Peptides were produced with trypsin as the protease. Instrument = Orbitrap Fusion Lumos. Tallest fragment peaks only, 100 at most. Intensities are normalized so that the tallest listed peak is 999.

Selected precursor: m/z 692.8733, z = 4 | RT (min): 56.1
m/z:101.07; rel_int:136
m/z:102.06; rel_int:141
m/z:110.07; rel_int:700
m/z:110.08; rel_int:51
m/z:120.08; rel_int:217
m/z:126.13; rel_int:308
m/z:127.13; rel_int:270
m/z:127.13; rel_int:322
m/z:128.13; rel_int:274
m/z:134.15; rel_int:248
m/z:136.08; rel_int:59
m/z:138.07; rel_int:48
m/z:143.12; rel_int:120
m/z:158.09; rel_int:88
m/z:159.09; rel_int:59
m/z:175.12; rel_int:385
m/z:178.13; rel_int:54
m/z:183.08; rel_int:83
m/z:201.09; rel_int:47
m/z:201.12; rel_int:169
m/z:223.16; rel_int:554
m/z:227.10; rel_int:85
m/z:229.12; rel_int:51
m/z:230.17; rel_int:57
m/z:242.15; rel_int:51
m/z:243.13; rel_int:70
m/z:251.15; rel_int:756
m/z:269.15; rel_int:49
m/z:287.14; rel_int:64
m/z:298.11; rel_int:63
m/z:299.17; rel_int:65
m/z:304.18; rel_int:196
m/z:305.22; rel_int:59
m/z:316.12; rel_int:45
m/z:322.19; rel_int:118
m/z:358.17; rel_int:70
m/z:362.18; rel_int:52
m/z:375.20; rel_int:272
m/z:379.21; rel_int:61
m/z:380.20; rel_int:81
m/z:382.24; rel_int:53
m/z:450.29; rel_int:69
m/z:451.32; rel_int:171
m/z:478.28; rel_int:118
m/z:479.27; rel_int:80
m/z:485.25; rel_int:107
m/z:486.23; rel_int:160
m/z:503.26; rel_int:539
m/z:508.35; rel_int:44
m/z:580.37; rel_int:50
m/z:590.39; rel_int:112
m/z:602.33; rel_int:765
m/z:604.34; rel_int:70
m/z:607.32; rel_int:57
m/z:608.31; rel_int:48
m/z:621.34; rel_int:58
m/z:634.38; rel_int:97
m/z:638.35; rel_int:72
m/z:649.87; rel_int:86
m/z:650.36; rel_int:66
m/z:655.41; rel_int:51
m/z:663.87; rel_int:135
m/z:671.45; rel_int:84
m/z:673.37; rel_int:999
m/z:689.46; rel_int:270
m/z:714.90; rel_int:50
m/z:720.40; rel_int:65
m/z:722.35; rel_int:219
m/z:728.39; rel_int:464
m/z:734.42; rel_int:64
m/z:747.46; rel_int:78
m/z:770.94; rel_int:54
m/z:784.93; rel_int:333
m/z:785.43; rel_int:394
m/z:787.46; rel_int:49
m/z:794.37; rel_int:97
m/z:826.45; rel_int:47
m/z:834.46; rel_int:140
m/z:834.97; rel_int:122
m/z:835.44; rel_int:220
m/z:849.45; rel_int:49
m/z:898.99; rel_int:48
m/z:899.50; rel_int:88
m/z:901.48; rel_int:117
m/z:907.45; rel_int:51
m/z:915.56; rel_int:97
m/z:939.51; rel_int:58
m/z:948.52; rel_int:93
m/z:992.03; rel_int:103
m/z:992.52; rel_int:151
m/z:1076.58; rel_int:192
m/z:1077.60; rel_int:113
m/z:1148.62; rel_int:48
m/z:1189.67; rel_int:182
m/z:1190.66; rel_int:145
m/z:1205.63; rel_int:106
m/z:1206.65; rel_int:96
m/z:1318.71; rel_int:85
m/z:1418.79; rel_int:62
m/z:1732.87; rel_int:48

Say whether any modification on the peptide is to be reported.
No, there is none to report.

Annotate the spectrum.
175.12 [y1] | 375.20 [y3] | 503.26 [y4] | 602.33 [y5] | 673.37 [y6] | 901.48 [y8] | 251.15 [b2] | 322.19 [b3] | 379.21 [b4] | 478.28 [b5] | 607.32 [b6] | 722.35 [b7] | 835.44 [b8] | 948.52 [b9] | 1076.58 [b10] | 1189.67 [b11] | 663.87 [b12²⁺] | 728.39 [b13²⁺] | 784.93 [b14²⁺] | 834.46 [b15²⁺] | 898.99 [b16²⁺] | 158.09 [y1-NH3] | 287.14 [y2-NH3] | 358.17 [y3-NH3] | 485.25 [y4-H2O] | 486.23 [y4-NH3] | 243.13 [y4-H2O²⁺] | 304.18 [b3-H2O] | 223.16 [a2] | 450.29 [a5] | 183.08 [internal-EA-H2O] | 201.09 [internal-EA] | 201.12 [internal-VE-CO] | 229.12 [internal-VE] | 242.15 [internal-LQ] | 298.11 [internal-EAD-H2O] | 299.17 [internal-AVQ] | 316.12 [internal-EAD] | 362.18 [internal-LHE-H2O] | 380.20 [internal-LHE] | 101.07 [immonium Q] | 102.06 [immonium E] | 110.07 [immonium H] | 785.43 [b14²⁺ 13C]

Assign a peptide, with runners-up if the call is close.
HLAGVEDLLQLHELVEADIAVQAER (firm)

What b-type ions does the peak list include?
b2, b3, b4, b5, b6, b7, b8, b9, b10, b11, b12, b13, b14, b15 and b16.

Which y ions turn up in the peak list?
y1, y3, y4, y5, y6 and y8.